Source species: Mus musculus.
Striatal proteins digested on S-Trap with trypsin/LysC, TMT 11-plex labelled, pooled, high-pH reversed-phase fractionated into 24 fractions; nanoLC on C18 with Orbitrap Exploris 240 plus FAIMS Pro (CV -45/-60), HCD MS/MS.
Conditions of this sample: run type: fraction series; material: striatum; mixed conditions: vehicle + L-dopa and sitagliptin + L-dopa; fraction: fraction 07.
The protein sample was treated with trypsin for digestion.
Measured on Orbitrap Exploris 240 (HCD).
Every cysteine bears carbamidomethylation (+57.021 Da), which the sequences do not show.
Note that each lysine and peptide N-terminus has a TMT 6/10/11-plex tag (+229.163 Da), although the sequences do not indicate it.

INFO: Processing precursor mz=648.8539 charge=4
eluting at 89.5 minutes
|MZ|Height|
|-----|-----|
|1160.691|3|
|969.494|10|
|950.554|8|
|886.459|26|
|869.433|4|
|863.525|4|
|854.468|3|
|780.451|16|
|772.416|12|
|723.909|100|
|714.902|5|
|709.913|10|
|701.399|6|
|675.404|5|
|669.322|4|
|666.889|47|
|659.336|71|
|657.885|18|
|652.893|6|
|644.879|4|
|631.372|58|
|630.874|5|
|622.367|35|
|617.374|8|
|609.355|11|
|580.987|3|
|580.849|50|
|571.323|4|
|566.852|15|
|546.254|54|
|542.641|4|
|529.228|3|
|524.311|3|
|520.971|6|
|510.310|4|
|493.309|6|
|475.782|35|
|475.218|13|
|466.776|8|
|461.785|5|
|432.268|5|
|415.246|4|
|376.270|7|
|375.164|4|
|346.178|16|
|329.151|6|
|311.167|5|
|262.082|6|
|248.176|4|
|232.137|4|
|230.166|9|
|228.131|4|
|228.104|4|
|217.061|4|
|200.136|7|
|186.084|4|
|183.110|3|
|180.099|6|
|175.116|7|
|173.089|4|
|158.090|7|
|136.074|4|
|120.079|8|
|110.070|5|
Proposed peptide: EKFSPLTANLM[Oxidation]NLLAENGR
Conf.: firm
Monoisotopic mass: 2591.4147 Da | Neutral mass: 2591.386 Da | Residues the ladder does not order: E1-F3
Peak assignments: 175.116 (y1), 232.137 (y2), 346.178 (y3), 475.218 (y4), 546.254 (y5), 659.336 (y6), 772.416 (y7), 886.459 (y8), 863.525 (b3), 432.268 (b3^2+), 950.554 (b4), 475.782 (b4^2+), 524.311 (b5^2+), 1160.691 (b6), 580.849 (b6^2+), 631.372 (b7^2+), 666.889 (b8^2+), 723.909 (b9^2+), 780.451 (b10^2+), 158.090 (y1-NH3), 329.151 (y3-NH3), 529.228 (y5-NH3), 869.433 (y8-NH3), 969.494 (y9-CH4SO), 466.776 (b4-H2O^2+), 622.367 (b7-H2O^2+), 657.885 (b8-H2O^2+), 714.902 (b9-H2O^2+), 173.089 (int. TA), 186.084 (int. AN), 200.136 (int. NL-CO), 228.131 (int. NL), 262.082 (int. M[Oxidation]N), 375.164 (int. NLM[Oxidation]), 120.079 (immonium F), 230.166 (whole tag)